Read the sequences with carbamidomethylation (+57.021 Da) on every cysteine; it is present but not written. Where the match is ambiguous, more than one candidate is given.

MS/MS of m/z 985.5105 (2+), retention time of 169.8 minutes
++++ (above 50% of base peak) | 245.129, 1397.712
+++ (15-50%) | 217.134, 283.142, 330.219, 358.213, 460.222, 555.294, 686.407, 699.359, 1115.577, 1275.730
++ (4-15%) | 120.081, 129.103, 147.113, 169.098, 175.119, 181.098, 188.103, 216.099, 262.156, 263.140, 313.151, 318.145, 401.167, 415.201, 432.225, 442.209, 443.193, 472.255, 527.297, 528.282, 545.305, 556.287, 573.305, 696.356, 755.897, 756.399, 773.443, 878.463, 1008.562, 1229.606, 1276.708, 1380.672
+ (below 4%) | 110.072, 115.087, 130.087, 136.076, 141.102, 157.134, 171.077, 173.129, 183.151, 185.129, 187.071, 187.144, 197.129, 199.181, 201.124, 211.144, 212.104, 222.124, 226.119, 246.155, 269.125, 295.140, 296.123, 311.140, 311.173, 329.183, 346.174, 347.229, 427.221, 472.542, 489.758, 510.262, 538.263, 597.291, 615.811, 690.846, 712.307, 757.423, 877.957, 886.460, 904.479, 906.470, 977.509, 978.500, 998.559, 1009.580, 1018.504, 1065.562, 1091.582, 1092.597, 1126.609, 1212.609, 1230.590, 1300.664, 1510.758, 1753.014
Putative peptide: NTPFIPANPNMSPLESIK [99%]
Theoretical neutral mass: 1968.9979 Da
Precursor mass error: +4.3 ppm
Bonds covered: 13 of 17
Protein: Bifunctional epoxide hydrolase 2 (EPHX2, P34913)
Protein positions: 359-376
Protein's organism: Homo sapiens
Neutral mass: 1969.006 Da
Order not shown by the fragments: N1-T2, P13-E15, S16-I17
Assigned peaks:
120.081 imm. F
129.103 y1-H2O
130.087 y1-NH3
141.102 internal PA-CO
147.113 y1
169.098 internal PA
173.129 internal SI-CO
183.151 internal IP-CO
188.103 a2
201.124 internal SI
211.144 internal IP
212.104 internal NP
216.099 b2
217.134 internal PF-CO
245.129 internal PF
283.142 internal PAN
295.140 b3-H2O
296.123 b3-NH3
313.151 b3
346.174 internal TPF
347.229 y3
358.213 internal PFI
427.221 internal SPLE
432.225 a4
442.209 b4-H2O
443.193 b4-NH3
460.222 b4
545.305 a5
555.294 b5-H2O
556.287 b5-NH3
573.305 b5
686.407 y6
690.846 y13-NH3^2+
699.359 y13^2+
755.897 y14^2+
756.399 y7-NH3
773.443 y7
877.957 y16^2+
886.460 y8-H2O
904.479 y8
1018.504 y9
1115.577 y10
1212.609 y11-NH3
1229.606 y11
1300.664 y12
1380.672 y13-NH3
1397.712 y13

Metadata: The sample was taken from Homo sapiens. Sample details: method: Q Exactive, LC-MS/MS. Precursors were fragmented using HCD.